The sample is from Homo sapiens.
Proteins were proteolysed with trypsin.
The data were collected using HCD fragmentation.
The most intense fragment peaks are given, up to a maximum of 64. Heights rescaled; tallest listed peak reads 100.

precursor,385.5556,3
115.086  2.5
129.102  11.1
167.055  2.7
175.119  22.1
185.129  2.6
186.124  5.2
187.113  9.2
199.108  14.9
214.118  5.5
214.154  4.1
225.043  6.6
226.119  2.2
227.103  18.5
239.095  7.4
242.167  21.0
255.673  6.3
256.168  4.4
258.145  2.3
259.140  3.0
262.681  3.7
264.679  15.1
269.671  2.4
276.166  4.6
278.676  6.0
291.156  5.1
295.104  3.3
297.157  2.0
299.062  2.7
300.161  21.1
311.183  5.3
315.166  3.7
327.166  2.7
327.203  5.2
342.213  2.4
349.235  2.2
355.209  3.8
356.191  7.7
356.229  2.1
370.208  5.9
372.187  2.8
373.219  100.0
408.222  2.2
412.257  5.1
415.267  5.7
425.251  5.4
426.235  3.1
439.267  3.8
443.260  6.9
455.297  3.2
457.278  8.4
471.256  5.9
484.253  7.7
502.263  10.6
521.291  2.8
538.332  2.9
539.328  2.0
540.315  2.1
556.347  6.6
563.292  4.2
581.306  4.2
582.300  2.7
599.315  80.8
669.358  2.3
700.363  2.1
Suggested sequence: IKNVTPEPTR
Match probability: 99%
Not ruled out: none close
Modifications: none
Precursor mass error: -0.5 ppm
Intensity explained: 69%
Protein: Epidermal growth factor-like protein 6 (EGFL6, Q8IUX8)
Organism: Homo sapiens
Precursor neutral mass: 1153.645 Da
Order not shown by the fragments: K2-N3
Fragment ions:
  373.219 y3
  599.315 y5
  175.119 y1
  300.161 y5^2+
  227.103 internal-PE
  199.108 internal-TP
  502.263 y4
  187.113 y3^2+
  484.253 y4-H2O
  356.191 y3-NH3
  443.260 internal-KNVT
  556.347 b5
  278.676 b5^2+
  214.118 internal-NV
  327.203 b6^2+
  186.124 internal-NV-CO
  291.156 y5-H2O^2+
  276.166 y2
  581.306 y5-H2O
  355.209 y3-H2O
  315.166 internal-NVT
  455.297 b4
  259.140 y2-NH3
  538.332 b5-H2O
  521.291 y9^2+
  269.671 b5-H2O^2+
  342.213 internal-KNV
  700.363 y6
  356.229 b3
  297.157 internal-NVT-H2O